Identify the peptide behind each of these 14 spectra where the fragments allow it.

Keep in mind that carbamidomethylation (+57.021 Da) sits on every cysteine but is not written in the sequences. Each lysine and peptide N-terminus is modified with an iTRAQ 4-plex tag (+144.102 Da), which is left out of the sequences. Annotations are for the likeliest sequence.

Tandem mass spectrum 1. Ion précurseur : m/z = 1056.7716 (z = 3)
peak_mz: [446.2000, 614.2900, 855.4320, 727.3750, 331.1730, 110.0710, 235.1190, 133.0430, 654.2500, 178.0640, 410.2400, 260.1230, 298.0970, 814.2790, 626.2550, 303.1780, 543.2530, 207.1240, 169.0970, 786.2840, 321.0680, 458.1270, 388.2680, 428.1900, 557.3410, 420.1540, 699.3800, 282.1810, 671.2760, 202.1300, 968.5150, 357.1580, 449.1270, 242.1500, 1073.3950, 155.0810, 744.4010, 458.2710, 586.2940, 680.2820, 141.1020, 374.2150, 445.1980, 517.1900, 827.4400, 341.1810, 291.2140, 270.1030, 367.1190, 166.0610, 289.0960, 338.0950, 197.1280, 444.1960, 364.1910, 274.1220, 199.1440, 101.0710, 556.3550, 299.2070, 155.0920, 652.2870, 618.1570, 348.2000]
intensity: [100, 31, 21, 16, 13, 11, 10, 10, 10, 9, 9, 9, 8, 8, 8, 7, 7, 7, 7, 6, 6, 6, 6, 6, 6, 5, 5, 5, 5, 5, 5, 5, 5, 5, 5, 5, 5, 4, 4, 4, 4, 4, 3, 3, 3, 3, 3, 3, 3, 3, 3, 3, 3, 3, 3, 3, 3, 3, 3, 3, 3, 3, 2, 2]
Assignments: 101.0710 [immonium Q], 110.0710 [immonium H], 133.0430 [immonium C(cam)], 141.1020 [int PA-CO], 155.0810 [int PG], 169.0970 [int PA], 197.1280 [int PV], 202.1300 [b1], 207.1240 [int PH-CO], 235.1190 [int PH], 242.1500 [int LQ], 260.1230 [y3], 270.1030 [y5-H2O^2], 274.1220 [int IC], 282.1810 [int PAL], 289.0960 [int CQ], 298.0970 [int CH], 303.1780 [a2], 321.0680 [int CC], 331.1730 [b2], 357.1580 [int PVC], 410.2400 [int PALQ], 420.1540 [y4], 428.1900 [b3-H2O], 446.2000 [b3], 449.1270 [int CCQ], 458.1270 [int CCH], 517.1900 [int PVCC], 543.2530 [b4], 586.2940 [a5], 614.2900 [b5], 618.1570 [int CCHC], 654.2500 [int PVCCH], 680.2820 [int PSCTPH], 699.3800 [a6], 727.3750 [b6], 814.2790 [int PVCCHC], 827.4400 [a7], 855.4320 [b7], 968.5150 [b8], 1073.3950 [y9]
Match: GEDPALQICCQPSCTPHPVCCHCPGS 90%

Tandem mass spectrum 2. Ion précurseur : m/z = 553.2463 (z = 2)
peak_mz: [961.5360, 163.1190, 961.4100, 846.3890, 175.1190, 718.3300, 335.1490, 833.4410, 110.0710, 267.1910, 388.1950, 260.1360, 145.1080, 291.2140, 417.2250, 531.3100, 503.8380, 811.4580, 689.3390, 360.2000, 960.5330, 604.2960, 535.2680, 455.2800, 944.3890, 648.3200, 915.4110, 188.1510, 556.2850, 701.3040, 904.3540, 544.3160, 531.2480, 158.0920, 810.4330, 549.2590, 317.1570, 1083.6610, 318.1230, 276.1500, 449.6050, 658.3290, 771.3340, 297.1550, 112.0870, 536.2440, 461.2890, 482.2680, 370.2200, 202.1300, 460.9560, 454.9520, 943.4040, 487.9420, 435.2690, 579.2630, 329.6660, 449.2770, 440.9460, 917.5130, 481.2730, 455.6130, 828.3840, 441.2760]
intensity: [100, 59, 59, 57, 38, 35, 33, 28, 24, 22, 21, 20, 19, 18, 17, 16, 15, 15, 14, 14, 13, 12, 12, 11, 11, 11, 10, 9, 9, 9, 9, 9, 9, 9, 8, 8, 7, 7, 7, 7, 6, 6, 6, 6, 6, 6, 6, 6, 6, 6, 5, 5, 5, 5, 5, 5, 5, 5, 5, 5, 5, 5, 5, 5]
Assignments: 112.0870 [immonium R-NH3], 145.1080 [intact tag], 158.0920 [y1-NH3], 175.1190 [y1], 202.1300 [b1], 318.1230 [y2-NH3], 335.1490 [y2], 370.2200 [b3], 771.3340 [b7], 904.3540 [y8]
Match: GPAGN(+0.98)NDCR 20% or GPAGNN(+0.98)DCR 20% or something else 60%

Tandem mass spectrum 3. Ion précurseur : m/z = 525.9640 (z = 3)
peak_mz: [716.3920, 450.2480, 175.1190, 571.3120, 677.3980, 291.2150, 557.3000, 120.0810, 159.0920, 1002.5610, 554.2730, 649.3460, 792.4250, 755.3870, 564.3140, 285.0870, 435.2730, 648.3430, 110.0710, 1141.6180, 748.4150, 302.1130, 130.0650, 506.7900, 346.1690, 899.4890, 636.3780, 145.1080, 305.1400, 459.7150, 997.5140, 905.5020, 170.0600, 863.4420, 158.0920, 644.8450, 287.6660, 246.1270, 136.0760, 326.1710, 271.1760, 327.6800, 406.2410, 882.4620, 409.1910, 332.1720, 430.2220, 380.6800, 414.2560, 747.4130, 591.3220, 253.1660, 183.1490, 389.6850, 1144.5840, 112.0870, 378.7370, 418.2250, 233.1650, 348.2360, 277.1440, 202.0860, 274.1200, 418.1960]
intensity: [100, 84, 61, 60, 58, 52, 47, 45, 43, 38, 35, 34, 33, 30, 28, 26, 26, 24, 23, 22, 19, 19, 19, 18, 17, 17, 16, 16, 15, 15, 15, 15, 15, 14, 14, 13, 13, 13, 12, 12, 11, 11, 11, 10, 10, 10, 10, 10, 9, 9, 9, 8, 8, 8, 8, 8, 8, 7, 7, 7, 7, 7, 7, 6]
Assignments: 112.0870 [immonium R-NH3], 120.0810 [immonium F], 145.1080 [intact tag], 158.0920 [y1-NH3], 175.1190 [y1], 271.1760 [y2-NH3], 277.1440 [a1], 287.6660 [b3^2], 305.1400 [b1], 326.1710 [int PLD], 327.6800 [b4-NH3^2], 418.2250 [b2], 435.2730 [y3], 450.2480 [b6^2], 506.7900 [b7^2], 557.3000 [b3-NH3], 564.3140 [y4], 571.3120 [b8^2], 636.3780 [y10^2], 644.8450 [b9^2], 677.3980 [y5], 792.4250 [y6], 882.4620 [b6-NH3], 899.4890 [b6], 905.5020 [y7], 1002.5610 [y8], 1141.6180 [b8]
Match: CLRPLDIEFLR 99%

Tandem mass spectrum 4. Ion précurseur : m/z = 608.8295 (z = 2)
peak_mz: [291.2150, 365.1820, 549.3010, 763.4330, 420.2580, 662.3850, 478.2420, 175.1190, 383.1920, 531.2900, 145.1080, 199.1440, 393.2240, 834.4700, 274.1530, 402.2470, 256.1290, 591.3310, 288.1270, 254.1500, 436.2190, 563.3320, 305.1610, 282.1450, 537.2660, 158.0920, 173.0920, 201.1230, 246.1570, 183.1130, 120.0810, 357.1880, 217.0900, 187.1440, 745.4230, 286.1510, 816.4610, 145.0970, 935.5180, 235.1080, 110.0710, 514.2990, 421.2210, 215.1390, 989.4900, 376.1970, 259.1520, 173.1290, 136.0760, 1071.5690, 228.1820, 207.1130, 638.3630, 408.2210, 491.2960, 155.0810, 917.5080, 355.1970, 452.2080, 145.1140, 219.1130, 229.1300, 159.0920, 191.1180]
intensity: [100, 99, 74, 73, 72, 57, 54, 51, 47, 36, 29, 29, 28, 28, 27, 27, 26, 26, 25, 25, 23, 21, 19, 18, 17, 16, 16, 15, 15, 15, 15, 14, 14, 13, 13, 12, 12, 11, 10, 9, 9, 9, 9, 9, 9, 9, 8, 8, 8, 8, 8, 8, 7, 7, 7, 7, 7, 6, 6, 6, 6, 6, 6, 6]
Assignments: 120.0810 [immonium F], 145.1080 [intact tag], 259.1520 [b1], 291.2150 [y1], 402.2470 [y2-H2O], 420.2580 [y2], 491.2960 [y3], 638.3630 [y4]
Match: NTFAFAEK as its M+1 isotope 85% or N(+0.98)TFAFAEK 5%

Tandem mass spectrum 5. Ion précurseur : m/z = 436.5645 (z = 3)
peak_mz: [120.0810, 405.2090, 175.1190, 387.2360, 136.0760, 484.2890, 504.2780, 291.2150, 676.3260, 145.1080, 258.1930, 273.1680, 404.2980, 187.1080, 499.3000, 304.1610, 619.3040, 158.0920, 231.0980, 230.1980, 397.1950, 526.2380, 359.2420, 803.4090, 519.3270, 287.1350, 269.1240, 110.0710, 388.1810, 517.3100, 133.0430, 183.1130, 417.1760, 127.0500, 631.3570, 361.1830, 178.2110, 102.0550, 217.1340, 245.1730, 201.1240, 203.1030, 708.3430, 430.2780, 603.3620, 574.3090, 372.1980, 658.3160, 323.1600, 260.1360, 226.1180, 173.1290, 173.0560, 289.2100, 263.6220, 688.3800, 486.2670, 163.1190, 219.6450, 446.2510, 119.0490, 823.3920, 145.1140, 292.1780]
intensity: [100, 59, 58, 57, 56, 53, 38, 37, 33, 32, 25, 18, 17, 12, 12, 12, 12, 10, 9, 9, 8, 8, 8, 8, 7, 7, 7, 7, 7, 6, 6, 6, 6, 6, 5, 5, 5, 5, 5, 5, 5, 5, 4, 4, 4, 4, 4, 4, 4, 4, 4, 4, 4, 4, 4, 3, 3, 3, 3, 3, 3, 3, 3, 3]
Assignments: 102.0550 [immonium E], 120.0810 [immonium F], 145.1080 [intact tag], 158.0920 [y1-NH3], 173.0560 [int GD], 173.1290 [int VT-CO], 175.1190 [y1], 183.1130 [int VT-H2O], 201.1240 [int VT], 203.1030 [int TE-CO], 230.1980 [a1], 231.0980 [int TE], 258.1930 [b1], 287.1350 [y2-NH3], 304.1610 [y2], 359.2420 [a2], 387.2360 [b2], 388.1810 [y3-NH3], 405.2090 [y3], 417.1760 [int PFGD], 484.2890 [b3], 486.2670 [y4-H2O], 504.2780 [y4], 603.3620 [a4], 619.3040 [y5], 631.3570 [b4], 658.3160 [y6-H2O], 676.3260 [y6], 688.3800 [b5], 803.4090 [b6], 823.3920 [y7]
Match: LEPFGDVTER as its M+1 isotope 99%

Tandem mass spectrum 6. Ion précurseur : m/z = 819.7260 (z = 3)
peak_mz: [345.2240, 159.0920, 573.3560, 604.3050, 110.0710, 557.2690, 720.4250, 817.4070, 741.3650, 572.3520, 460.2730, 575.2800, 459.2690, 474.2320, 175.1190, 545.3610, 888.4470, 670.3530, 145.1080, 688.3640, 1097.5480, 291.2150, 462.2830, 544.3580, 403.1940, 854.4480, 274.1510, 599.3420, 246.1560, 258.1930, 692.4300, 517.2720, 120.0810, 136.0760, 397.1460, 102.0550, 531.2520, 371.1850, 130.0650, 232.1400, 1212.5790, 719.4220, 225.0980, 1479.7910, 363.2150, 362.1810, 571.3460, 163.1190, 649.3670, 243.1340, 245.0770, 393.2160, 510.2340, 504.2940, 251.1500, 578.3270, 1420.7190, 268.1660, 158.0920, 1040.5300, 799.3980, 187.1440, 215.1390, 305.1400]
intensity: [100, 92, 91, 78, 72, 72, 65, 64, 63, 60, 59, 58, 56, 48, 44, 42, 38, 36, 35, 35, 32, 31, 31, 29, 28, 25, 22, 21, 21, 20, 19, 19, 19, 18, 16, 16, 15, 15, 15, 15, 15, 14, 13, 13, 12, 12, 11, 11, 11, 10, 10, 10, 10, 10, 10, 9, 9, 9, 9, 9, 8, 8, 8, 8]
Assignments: 102.0550 [immonium E], 110.0710 [immonium H], 145.1080 [intact tag], 158.0920 [y1-NH3], 159.0920 [immonium W], 175.1190 [y1], 187.1440 [int TL-CO], 215.1390 [int TL], 225.0980 [int HS], 232.1400 [y2], 243.1340 [int LE], 245.0770 [int DE], 246.1560 [a1], 251.1500 [int LH], 274.1510 [b1], 345.2240 [y3], 362.1810 [y7-H2O^2], 371.1850 [y7^2], 397.1460 [int HSGD], 403.1940 [b2], 474.2320 [b3], 517.2720 [y5], 557.2690 [b4-H2O], 575.2800 [b4], 604.3050 [y6], 670.3530 [b5-H2O], 688.3640 [b5], 741.3650 [y7], 799.3980 [b6-H2O], 817.4070 [b6], 854.4480 [y8], 888.4470 [b7], 1040.5300 [y9], 1097.5480 [y10], 1212.5790 [y11]
Match: EEATLEALDEN(+0.98)GWLHSGDIGR 90%

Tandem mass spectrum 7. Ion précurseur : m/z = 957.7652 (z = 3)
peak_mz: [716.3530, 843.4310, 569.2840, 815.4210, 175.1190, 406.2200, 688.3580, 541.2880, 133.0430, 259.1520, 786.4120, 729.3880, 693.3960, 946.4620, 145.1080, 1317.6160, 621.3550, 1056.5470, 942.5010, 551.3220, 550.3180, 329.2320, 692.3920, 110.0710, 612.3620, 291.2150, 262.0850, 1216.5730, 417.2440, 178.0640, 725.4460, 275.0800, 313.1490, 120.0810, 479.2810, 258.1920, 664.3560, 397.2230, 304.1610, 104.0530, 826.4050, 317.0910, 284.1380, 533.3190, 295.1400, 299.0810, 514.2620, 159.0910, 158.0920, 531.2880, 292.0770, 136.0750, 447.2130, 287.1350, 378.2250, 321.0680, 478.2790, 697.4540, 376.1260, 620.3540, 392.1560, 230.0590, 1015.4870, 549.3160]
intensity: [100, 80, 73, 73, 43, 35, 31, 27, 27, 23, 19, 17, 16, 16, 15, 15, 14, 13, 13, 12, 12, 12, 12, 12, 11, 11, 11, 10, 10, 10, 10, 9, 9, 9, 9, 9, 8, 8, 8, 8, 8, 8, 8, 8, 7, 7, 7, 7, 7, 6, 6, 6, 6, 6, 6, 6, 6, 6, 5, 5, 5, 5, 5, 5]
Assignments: 104.0530 [immonium M], 120.0810 [immonium F], 133.0430 [immonium C(cam)], 136.0750 [immonium Y], 145.1080 [intact tag], 158.0920 [y1-NH3], 175.1190 [y1], 259.1520 [b1], 262.0850 [int TC], 275.0800 [int CN], 287.1350 [y2-NH3], 292.0770 [int MC], 295.1400 [int PTN-H2O], 304.1610 [y2], 313.1490 [int PTN], 321.0680 [int CC], 376.1260 [int TCN], 378.2250 [a2], 406.2200 [b2], 417.2440 [y3], 514.2620 [y4-NH3], 531.2880 [y4], 541.2880 [a3], 569.2840 [b3], 688.3580 [a4], 716.3530 [b4], 729.3880 [y6], 786.4120 [y7], 815.4210 [b5], 826.4050 [y8-NH3], 843.4310 [y8], 942.5010 [y9], 946.4620 [b6], 1056.5470 [y10], 1216.5730 [y11], 1317.6160 [y12]
Match: NFYFVMCCSSITCNVGGPTNLER as its M+1 isotope 99%

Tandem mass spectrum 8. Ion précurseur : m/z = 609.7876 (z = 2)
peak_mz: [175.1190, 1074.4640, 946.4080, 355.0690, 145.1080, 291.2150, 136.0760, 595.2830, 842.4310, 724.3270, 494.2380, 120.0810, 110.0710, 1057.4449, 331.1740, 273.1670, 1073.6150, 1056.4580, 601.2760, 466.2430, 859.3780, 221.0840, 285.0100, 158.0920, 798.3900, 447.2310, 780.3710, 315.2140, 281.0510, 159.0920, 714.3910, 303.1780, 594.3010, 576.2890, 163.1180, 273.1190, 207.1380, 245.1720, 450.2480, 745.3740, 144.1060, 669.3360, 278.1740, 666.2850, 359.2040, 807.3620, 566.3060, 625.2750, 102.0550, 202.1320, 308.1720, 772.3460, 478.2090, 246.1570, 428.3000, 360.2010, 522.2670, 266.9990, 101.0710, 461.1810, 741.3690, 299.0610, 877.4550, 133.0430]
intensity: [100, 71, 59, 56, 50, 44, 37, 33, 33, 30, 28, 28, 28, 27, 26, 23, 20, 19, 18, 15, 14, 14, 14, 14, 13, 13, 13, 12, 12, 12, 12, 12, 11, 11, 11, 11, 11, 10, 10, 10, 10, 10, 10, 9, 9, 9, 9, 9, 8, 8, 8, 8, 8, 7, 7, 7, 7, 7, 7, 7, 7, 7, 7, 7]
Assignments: 101.0710 [immonium Q], 120.0810 [immonium F], 145.1080 [intact tag], 158.0920 [y1-NH3], 175.1190 [y1], 245.1720 [a1], 273.1190 [y2-NH3], 273.1670 [b1], 360.2010 [b2], 447.2310 [b3], 461.1810 [y4-NH3], 478.2090 [y4], 566.3060 [a4], 576.2890 [b4-H2O], 594.3010 [b4], 601.2760 [prec-NH3^2], 625.2750 [y5], 741.3690 [b5], 772.3460 [y6], 798.3900 [b6], 859.3780 [y7], 946.4080 [y8]
Match: QSSFFGMDR 99%

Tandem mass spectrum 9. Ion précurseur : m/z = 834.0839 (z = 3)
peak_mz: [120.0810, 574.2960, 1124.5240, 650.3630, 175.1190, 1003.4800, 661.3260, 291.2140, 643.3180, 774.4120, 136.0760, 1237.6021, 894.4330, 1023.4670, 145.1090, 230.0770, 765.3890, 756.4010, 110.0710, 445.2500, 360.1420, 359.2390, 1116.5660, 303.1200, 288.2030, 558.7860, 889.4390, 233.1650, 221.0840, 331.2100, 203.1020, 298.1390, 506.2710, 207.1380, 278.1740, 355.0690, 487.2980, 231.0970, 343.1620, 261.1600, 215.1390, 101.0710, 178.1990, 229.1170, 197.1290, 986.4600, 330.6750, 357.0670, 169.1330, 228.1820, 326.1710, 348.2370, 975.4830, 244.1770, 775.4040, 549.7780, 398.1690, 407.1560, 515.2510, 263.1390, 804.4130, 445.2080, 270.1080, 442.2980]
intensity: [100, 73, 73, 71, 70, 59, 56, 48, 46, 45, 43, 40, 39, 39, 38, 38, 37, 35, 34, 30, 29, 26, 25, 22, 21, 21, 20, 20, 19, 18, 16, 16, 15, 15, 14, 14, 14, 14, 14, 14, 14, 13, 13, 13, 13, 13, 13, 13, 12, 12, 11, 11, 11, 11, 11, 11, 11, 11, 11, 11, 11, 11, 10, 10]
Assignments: 101.0710 [immonium Q], 120.0810 [immonium F], 136.0760 [immonium Y], 145.1090 [intact tag], 175.1190 [y1], 197.1290 [int IT-H2O], 203.1020 [int TE-CO], 215.1390 [int IT], 229.1170 [int LN(+0.98)], 230.0770 [int N(+0.98)N], 231.0970 [int TE], 233.1650 [int LF-CO], 261.1600 [int LF], 288.2030 [y2], 331.2100 [b2], 343.1620 [int VNE], 359.2390 [y3], 360.1420 [int TEE], 407.1560 [int DYQ], 445.2500 [b3], 487.2980 [y4], 574.2960 [b4], 643.3180 [b5-H2O], 650.3630 [y5], 661.3260 [b5], 756.4010 [b6-H2O], 765.3890 [y6], 774.4120 [b6], 889.4390 [b7], 894.4330 [y7], 975.4830 [a8], 986.4600 [b8-NH3], 1003.4800 [b8], 1023.4670 [y8], 1116.5660 [b9], 1124.5240 [y9], 1237.6021 [y10]
Match: SVNESLN(+0.98)NLFITEEDYQALR 90% or SVNESLNN(+0.98)LFITEEDYQALR 5%

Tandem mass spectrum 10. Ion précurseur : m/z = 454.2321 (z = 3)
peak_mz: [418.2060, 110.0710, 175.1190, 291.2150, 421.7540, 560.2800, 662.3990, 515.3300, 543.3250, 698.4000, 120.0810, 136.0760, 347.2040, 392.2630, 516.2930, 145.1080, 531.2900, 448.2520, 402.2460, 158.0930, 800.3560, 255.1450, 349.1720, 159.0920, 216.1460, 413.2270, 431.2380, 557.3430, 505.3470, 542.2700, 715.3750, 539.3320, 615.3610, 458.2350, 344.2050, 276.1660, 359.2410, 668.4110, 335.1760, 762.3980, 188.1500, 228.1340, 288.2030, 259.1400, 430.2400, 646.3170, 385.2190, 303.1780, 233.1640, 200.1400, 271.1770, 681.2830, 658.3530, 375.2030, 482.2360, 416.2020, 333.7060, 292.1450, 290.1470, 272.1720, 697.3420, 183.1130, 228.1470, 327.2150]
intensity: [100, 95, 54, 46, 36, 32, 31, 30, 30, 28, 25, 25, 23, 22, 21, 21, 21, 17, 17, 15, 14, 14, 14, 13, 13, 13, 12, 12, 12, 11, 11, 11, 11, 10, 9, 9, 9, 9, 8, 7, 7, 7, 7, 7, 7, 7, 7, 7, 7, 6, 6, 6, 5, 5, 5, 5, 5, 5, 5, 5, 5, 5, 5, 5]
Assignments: 145.1080 [intact tag], 158.0930 [y1-NH3], 175.1190 [y1], 188.1500 [a1], 216.1460 [b1], 259.1400 [y2-NH3], 276.1660 [y2], 303.1780 [b2], 347.2040 [y3], 418.2060 [b3], 430.2400 [y4-H2O], 448.2520 [y4], 531.2900 [b4], 543.3250 [y5-H2O], 646.3170 [b5], 658.3530 [y6], 715.3750 [y7], 800.3560 [b7]
Match: ASDLDGD(-18.01)LTATR 65% or ASDLDGDLT(-18.01)ATR 20% or something else 15%

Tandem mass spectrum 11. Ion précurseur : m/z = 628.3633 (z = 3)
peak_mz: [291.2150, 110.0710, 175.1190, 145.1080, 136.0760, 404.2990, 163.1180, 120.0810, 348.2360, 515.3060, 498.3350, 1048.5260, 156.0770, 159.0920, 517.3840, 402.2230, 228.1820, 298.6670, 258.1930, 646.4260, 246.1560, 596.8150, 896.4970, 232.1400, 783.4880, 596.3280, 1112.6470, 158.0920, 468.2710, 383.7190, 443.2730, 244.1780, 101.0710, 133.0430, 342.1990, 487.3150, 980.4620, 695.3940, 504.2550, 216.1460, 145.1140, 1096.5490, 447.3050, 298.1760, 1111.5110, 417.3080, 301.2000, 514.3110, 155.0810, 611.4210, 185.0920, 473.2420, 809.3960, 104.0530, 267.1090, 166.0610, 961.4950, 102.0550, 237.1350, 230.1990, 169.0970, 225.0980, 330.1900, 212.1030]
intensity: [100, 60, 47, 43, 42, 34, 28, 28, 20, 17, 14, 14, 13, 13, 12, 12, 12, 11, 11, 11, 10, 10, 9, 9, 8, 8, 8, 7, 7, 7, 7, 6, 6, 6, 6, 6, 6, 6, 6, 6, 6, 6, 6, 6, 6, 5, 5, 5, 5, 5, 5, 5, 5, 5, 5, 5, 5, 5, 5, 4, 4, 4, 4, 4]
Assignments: 101.0710 [immonium Q], 102.0550 [immonium E], 110.0710 [immonium H], 136.0760 [immonium Y], 145.1080 [intact tag], 244.1780 [b1], 291.2150 [y1], 298.6670 [b4^2], 383.7190 [b6^2], 404.2990 [y2], 468.2710 [b3], 517.3840 [y3], 596.3280 [b4], 646.4260 [y4], 695.3940 [b5], 783.4880 [y5]
Match: VSHQVAYGLHELLK as its M+1 isotope 99%

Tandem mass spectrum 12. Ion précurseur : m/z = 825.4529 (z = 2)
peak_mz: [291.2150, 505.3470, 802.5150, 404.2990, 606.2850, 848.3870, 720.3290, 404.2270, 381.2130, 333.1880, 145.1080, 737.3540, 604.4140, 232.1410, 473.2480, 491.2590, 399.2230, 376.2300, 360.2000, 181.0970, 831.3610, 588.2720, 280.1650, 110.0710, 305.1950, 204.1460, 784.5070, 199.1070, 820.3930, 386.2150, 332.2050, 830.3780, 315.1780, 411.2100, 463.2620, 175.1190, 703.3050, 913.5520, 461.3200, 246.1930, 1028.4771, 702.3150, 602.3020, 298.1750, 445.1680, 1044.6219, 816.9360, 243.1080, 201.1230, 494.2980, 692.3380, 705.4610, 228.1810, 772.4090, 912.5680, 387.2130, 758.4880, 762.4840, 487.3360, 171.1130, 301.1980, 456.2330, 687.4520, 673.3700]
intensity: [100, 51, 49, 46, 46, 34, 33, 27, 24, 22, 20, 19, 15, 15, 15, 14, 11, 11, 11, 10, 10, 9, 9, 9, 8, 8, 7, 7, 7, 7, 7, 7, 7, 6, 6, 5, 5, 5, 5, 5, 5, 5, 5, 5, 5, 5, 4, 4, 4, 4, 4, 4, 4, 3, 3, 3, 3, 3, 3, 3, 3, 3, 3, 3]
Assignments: 145.1080 [intact tag], 171.1130 [int PT-CO], 181.0970 [int PT-H2O], 199.1070 [int PT], 201.1230 [int TV], 204.1460 [a1], 232.1410 [b1], 243.1080 [int NQ], 280.1650 [int PTV-H2O], 291.2150 [y1], 298.1750 [int PTV], 305.1950 [a2], 315.1780 [b2-H2O], 333.1880 [b2], 376.2300 [a3], 386.2150 [b3-H2O], 399.2230 [int PTVT], 404.2270 [b3], 404.2990 [y2], 445.1680 [int SDNQ], 463.2620 [a4], 473.2480 [b4-H2O], 487.3360 [y3-H2O], 491.2590 [b4], 505.3470 [y3], 588.2720 [b5-H2O], 604.4140 [y4], 606.2850 [b5], 687.4520 [y5-H2O], 692.3380 [a6], 702.3150 [b6-H2O], 703.3050 [b6-NH3], 705.4610 [y5], 720.3290 [b6], 784.5070 [y6-H2O], 802.5150 [y6], 816.9360 [prec-NH3^2], 820.3930 [a7], 830.3780 [b7-H2O], 831.3610 [b7-NH3], 848.3870 [b7], 912.5680 [y7-H2O], 913.5520 [y7-NH3], 1028.4771 [b9-H2O], 1044.6219 [y8]
Match: STASDNQPTVTIK 99%

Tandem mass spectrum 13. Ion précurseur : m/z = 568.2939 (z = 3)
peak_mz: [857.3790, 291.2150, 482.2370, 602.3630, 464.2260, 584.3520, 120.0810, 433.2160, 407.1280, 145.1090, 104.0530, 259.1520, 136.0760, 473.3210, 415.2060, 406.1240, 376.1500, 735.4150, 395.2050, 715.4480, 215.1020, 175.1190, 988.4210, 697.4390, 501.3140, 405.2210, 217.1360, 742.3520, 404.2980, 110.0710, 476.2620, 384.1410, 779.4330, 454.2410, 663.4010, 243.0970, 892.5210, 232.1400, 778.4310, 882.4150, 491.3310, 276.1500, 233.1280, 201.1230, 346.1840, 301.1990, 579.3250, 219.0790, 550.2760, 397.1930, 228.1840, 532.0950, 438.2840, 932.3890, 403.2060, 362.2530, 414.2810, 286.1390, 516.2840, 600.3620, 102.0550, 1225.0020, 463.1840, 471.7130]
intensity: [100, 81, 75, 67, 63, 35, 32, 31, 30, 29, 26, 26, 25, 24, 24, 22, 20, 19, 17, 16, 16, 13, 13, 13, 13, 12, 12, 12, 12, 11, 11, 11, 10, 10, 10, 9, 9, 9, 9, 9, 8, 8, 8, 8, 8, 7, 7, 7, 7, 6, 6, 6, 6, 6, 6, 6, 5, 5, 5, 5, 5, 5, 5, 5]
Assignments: 102.0550 [immonium E], 104.0530 [immonium M], 136.0760 [immonium Y], 145.1090 [intact tag], 232.1400 [b1], 291.2150 [y1], 376.1500 [int PYD], 395.2050 [b2], 404.2980 [y2], 454.2410 [a3], 463.1840 [int SPYD], 464.2260 [b3-H2O], 473.3210 [y3], 482.2370 [b3], 584.3520 [y4-H2O], 602.3630 [y4], 697.4390 [y5-H2O], 715.4480 [y5], 742.3520 [b5], 857.3790 [b6], 988.4210 [b7]
Match: SYSPYDMLES(-18.01)IK 60% or SYSPYDMLE(-18.01)SIK 30%

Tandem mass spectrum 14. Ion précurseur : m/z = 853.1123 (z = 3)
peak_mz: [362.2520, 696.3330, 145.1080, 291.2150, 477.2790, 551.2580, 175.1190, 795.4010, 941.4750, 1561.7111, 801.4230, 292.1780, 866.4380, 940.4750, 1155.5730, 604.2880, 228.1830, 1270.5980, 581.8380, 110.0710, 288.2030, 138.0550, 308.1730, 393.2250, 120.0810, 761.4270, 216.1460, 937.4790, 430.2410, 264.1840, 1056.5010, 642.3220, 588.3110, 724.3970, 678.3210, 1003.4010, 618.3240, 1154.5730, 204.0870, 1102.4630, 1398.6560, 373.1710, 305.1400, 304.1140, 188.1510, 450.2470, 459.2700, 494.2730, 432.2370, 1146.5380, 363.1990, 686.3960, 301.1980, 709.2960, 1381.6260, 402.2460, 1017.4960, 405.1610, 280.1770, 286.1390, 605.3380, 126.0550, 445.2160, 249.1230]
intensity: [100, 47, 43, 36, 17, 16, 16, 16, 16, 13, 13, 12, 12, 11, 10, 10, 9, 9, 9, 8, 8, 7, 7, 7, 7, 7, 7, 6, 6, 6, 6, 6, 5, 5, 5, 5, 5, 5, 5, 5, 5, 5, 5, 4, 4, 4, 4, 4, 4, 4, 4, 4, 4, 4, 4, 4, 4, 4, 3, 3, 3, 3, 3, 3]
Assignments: 120.0810 [immonium F], 145.1080 [intact tag], 264.1840 [a1], 286.1390 [int DVA], 291.2150 [y1], 292.1780 [b1], 304.1140 [int TSD], 362.2520 [y2], 373.1710 [int SDVA], 393.2250 [b2], 402.2460 [int KE], 405.1610 [int TTSD], 459.2700 [y3-H2O], 477.2790 [y3], 494.2730 [b3], 581.8380 [y8^2], 588.3110 [y4-NH3], 605.3380 [y4], 618.3240 [int ETDK], 678.3210 [b5-H2O], 696.3330 [b5], 761.4270 [y6], 795.4010 [b6], 866.4380 [b7], 937.4790 [b8]
Match: FTTSDVAAIETDKEGVQN(+0.98)AK 99%

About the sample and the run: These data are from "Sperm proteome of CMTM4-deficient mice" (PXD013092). The origin of the sample is Mus musculus. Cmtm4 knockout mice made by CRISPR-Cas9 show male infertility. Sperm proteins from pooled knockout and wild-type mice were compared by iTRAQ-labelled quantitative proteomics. Protein digestion was performed with trypsin. The data come from Q Exactive.